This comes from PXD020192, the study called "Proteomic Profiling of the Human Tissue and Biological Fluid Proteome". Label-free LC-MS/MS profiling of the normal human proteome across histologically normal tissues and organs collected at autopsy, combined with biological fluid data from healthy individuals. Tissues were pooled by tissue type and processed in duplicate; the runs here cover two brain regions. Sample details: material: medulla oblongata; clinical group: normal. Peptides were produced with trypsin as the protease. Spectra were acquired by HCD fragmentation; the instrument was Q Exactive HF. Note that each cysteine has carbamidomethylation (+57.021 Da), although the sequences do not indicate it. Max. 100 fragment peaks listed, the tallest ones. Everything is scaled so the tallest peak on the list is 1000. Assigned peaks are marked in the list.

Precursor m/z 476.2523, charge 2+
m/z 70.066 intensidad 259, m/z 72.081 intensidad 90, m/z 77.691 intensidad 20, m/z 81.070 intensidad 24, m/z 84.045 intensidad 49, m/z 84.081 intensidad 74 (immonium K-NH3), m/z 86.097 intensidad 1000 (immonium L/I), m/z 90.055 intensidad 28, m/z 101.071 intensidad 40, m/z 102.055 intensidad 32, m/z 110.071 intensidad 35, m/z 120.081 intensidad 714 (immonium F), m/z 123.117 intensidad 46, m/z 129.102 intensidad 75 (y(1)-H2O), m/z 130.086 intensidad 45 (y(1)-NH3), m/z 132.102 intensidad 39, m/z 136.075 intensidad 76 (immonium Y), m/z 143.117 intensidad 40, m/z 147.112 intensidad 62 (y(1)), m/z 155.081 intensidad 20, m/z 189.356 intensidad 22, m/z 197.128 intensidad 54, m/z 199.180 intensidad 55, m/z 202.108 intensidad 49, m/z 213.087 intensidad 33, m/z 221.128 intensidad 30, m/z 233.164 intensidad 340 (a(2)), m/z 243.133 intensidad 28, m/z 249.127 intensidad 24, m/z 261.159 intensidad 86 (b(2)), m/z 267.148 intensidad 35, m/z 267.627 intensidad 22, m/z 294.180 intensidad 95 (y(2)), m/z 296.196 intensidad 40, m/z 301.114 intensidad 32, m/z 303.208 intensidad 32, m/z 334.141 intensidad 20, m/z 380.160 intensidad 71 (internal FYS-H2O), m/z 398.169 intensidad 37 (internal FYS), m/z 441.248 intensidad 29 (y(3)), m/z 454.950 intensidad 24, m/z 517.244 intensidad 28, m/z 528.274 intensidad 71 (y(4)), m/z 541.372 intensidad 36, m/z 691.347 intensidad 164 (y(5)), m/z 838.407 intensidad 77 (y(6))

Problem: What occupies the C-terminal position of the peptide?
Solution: K, that is, lysine.

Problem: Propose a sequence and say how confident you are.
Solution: LFYSFFK
Probability correct: 99%

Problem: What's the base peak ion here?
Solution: The ion immonium L/I accounts for m/z 86.097: the immonium ion of leucine or isoleucine.

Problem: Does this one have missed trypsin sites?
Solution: Count: 0.

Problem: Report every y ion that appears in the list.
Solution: y1, y2, y3, y4, y5 and y6.

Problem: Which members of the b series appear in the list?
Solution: b2.